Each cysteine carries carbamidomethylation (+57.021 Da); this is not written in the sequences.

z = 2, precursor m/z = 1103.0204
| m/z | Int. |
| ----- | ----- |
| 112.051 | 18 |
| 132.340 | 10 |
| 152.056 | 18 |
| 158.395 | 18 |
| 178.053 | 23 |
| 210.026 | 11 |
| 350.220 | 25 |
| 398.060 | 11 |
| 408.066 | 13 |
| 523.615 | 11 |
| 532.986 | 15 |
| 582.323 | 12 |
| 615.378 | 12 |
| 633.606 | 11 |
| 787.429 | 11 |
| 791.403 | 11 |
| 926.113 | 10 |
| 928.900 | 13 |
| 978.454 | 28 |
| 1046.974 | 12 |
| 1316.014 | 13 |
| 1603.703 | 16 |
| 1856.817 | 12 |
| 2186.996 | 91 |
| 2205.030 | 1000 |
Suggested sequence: LHVHDENNECGIGDVVEIR
ID confidence: tentative, 60%
Neutral mass: 2204.026 Da
Ions assigned: 350.220 is b3, 615.378 is y5, 787.429 is y7, 2205.030 is p

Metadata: The specimen is from Escherichia coli. Digested with trypsin. MS instrument: Q Exactive Plus. These are deconvoluted peaks, so an ion of higher charge, the precursor included, can appear at its 1+ m/z.